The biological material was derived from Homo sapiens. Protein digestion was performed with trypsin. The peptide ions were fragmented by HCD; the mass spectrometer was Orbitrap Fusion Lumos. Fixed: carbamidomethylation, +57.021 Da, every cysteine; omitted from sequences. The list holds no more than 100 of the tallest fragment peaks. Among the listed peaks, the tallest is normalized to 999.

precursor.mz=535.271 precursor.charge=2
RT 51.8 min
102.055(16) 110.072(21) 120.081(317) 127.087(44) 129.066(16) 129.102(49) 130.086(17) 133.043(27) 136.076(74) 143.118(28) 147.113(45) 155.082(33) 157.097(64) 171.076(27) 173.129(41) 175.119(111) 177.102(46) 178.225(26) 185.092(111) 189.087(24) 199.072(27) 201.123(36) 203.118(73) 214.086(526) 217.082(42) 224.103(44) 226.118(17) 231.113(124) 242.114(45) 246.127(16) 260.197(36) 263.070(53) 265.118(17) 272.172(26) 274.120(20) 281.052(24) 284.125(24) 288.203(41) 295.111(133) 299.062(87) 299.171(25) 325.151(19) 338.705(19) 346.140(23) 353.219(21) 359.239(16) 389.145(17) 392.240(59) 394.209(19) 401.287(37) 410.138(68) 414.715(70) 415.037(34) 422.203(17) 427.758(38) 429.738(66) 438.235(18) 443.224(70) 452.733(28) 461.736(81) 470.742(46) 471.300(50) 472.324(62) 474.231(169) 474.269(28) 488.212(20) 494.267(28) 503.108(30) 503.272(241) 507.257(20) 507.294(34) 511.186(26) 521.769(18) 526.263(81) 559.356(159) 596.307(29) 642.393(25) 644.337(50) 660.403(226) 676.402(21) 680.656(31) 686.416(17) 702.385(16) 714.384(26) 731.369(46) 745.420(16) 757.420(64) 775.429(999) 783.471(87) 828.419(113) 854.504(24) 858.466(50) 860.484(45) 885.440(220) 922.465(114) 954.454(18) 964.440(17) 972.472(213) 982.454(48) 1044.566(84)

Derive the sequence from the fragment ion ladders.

Precursor record: m/z 535.271 | charge 2+ | neutral mass 1068.527 Da.

Stepping through the y ions from the C-terminus, beginning from water plus a proton (19.018):
y1 175.119: +156.101 = R
y2 288.203: +113.084 = L/I
y3 401.287: +113.084 = L/I
y4 472.324: +71.037 = A
y5 559.356: +87.032 = S
y6 660.403: +101.047 = T
y7 775.429: +115.026 = D
y8 922.465: +147.036 = M(+15.99)
Subtract the last y ion from the whole peptide (MH+): 147.07 = F

Here is the b series, read from the N-terminus and starting from a proton (1.007):
b2 295.111: +294.104 = maybe F + M(+15.99), or M + Y; order not shown
b3 410.138: +115.027 = D
b4 511.186: +101.048 = T

matched_peptide = FM(ox)DTSALIR; calculated_mass = 1068.527 Da. These steps cannot tell L from I.

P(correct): 99%
Peak assignments: 120.081 imm. F, 175.119 y1, 231.113 b2-CH4SO, 288.203 y2, 295.111 b2, 346.140 b3-CH4SO, 401.287 y3, 410.138 b3, 429.738 y8-CH4SO^2, 452.733 y8-H2O^2, 461.736 y8^2, 472.324 y4, 503.272 precursor-CH4SO^2, 511.186 b4, 526.263 precursor-H2O^2, 559.356 y5, 642.393 y6-H2O, 660.403 y6, 757.420 y7-H2O, 775.429 y7, 858.466 y8-CH4SO, 922.465 y8